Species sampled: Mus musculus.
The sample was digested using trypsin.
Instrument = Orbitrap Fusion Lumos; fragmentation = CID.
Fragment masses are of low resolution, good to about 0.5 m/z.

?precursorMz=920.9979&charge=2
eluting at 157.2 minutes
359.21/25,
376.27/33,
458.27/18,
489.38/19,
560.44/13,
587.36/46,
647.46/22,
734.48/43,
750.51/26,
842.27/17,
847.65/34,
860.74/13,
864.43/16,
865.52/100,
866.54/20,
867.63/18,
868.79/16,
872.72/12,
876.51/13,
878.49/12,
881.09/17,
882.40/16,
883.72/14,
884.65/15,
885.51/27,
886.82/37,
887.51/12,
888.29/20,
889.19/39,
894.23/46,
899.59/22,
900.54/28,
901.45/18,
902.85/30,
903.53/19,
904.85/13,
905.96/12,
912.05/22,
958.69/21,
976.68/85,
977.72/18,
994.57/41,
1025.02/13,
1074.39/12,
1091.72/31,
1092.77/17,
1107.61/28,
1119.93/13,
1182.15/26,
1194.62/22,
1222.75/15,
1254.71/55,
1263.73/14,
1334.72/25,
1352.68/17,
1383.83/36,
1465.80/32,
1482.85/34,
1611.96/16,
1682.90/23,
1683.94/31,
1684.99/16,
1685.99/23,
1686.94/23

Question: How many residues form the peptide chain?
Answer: The peptide is 12 residues long.

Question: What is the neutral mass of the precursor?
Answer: By the relation M = (m/z − 1.00728) × 2, M is 1839.981 Da.

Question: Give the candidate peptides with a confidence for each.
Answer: (tmt)-EVEYDELSSALK(tmt) [very high]

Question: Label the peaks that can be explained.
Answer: b5 at 865.52, y7 at 976.68, y9 at 1254.71, b3 at 587.36, y5 at 734.48, b6 at 994.57, y10 at 1383.83, y6 at 847.65, y11 at 1482.85, y1 at 376.27, b11 at 1465.80, y8 at 1091.72, b7 at 1107.61, b4 at 750.51, b1 at 359.21, b10-H2O at 1334.72, b8 at 1194.62, y4 at 647.46, parent-H2O(2+) at 912.05, y7-H2O at 958.69, b5 isotope at 866.54, y2 at 489.38, b2 at 458.27, y7 isotope at 977.72, y8 isotope at 1092.77, b10 at 1352.68, b9-H2O at 1263.73, y3 at 560.44

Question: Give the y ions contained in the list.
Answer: y1, y2, y3, y4, y5, y6, y7, y8, y9, y10 and y11.

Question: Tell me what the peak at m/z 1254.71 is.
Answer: Identity of m/z 1254.71: y9 - the last 9 residues (YDELSSALK), charge 1+.